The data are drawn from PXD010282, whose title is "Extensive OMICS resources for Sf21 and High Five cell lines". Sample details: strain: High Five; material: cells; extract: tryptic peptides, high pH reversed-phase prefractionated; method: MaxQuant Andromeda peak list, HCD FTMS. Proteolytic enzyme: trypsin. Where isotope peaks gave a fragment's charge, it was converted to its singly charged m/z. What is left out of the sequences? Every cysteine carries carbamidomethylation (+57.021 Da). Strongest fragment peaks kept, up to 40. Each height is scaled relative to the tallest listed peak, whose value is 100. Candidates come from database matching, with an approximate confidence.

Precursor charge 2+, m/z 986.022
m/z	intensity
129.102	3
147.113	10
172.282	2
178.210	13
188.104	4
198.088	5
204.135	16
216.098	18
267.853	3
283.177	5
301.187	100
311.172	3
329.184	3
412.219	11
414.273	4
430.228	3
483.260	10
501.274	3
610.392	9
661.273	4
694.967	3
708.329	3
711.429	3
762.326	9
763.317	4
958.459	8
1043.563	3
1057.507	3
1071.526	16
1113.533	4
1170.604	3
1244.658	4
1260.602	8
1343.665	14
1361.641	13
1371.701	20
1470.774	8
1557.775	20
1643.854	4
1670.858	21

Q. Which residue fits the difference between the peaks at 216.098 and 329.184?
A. They sit 113.086 apart, and that matches leucine or isoleucine (L/I) (residue mass 113.084).

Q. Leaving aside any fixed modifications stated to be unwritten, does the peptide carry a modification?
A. No, none to report.

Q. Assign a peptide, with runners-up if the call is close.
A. NTLTAVGGDFHFTPVIPGK (confidence 99%)

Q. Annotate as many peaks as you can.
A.
m/z 129.102: y1-H2O
m/z 147.113: y1
m/z 188.104: a2
m/z 198.088: b2-H2O
m/z 204.135: y2
m/z 216.098: b2
m/z 283.177: y3-H2O
m/z 301.187: y3
m/z 311.172: b3-H2O
m/z 329.184: b3
m/z 412.219: b4-H2O
m/z 414.273: y4
m/z 430.228: b4
m/z 483.260: b5-H2O
m/z 501.274: b5
m/z 610.392: y6
m/z 711.429: y7
m/z 958.459: b10-H2O
m/z 1113.533: b11
m/z 1260.602: b12
m/z 1361.641: b13
m/z 1371.701: y13
m/z 1470.774: y14
m/z 1557.775: b15
m/z 1670.858: b16

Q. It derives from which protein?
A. Nodal modulator 3 (LOC113501382, A0A7E5WC73, Trichoplusia ni), residues 152 to 170.

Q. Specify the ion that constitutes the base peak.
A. At m/z 301.187 the ion is y3, which denotes the last 3 residues (PGK), charge 1+.

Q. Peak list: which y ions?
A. y1, y2, y3, y4, y6, y7, y13 and y14.

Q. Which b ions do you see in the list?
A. b2, b3, b4, b5, b11, b12, b13, b15 and b16.